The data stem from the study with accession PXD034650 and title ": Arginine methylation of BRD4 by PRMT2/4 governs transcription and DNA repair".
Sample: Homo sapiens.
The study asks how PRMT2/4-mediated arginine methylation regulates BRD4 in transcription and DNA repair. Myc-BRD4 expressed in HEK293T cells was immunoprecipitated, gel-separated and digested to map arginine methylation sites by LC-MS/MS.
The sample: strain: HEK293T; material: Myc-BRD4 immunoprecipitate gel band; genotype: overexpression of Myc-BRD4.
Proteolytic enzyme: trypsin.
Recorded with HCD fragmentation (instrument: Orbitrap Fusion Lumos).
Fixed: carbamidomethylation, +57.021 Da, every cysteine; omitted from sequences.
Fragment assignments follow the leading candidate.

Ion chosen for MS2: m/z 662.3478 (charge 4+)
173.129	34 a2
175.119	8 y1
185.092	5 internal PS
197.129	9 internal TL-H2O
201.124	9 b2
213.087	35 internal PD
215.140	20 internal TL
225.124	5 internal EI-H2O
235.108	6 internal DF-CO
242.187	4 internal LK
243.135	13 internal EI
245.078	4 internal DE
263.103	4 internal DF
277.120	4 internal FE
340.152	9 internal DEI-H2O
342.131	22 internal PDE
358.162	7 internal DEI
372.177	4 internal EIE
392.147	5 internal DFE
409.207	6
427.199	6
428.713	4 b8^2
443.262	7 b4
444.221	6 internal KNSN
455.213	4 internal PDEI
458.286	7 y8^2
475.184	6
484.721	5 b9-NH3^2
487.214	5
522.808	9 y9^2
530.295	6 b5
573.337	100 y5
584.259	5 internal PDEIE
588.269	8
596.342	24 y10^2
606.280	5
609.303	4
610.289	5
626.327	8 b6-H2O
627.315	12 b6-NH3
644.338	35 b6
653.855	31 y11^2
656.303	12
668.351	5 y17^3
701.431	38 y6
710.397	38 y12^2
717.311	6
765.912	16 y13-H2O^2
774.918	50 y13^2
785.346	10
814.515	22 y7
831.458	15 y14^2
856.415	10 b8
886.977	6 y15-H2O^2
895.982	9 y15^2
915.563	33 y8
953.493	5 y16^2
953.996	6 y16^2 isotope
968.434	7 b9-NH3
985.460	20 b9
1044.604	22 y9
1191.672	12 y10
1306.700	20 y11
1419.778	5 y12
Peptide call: SLKNSNPDEIEIDFETLKPSTLR [secure]
Molecular formula: C115H188N30O41
Calculated mass: 2645.3548 Da
Precursor error: +2.7 ppm
Organism: Homo sapiens
Precursor neutral mass: 2645.362 Da